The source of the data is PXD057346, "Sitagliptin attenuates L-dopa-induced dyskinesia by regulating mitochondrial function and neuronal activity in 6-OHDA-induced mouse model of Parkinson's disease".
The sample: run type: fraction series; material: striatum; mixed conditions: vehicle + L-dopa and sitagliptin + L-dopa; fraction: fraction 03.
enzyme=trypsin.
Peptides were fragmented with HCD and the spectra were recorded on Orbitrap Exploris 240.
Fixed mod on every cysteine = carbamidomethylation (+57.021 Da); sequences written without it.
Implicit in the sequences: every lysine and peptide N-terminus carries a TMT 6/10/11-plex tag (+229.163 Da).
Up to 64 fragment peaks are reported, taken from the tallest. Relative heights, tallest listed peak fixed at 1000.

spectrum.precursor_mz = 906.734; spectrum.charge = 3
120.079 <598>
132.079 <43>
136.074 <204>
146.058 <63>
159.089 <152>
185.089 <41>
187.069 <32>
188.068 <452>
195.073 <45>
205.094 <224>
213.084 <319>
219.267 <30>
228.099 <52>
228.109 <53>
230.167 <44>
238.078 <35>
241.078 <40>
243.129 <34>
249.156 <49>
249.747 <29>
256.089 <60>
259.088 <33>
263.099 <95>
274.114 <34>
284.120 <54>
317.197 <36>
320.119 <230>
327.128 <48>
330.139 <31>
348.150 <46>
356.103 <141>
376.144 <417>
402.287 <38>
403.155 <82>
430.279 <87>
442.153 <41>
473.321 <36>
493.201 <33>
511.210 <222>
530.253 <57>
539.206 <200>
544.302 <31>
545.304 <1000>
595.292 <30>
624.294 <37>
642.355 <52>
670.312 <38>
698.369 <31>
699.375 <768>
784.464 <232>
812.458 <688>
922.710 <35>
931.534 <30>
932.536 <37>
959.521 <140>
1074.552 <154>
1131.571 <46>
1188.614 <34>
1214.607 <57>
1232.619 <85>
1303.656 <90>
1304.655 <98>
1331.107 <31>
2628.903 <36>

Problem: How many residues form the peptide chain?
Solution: 22 residues.

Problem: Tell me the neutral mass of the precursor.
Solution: First m/z − 1.00728, then × 3: 2717.180 Da.

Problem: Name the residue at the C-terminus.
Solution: It is tryptophan (W).

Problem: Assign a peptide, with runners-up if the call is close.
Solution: SLDPGLFDGTAPDYYIEEDADW (99%)

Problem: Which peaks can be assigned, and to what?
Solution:
120.079  immonium F
136.074  immonium Y
159.089  immonium W
185.089  internal-DP-CO
187.069  internal-DA
205.094  y1
213.084  internal-DP
230.167  tag ion
241.078  internal-EE-H2O
243.129  internal-IE
259.088  internal-EE
263.099  internal-FD
284.120  internal-APD
317.197  b1
320.119  y2
327.128  internal-YY
376.144  internal-PDY
402.287  a2
430.279  b2
442.153  internal-DYY
530.253  internal-PGLFD
539.206  internal-PDYY
545.304  b3
642.355  b4
699.375  b5
784.464  a6
812.458  b6
931.534  a7
959.521  b7
1074.552  b8
1131.571  b9
1214.607  b10-H2O
1232.619  b10
1303.656  b11
1304.655  b11 isotope

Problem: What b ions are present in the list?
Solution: b1, b2, b3, b4, b5, b6, b7, b8, b9, b10 and b11.

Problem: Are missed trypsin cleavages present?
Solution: None were missed.

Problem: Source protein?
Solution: Isoform 2 of Kazrin (Kazn, Q69ZS8-2), residues 393 to 414.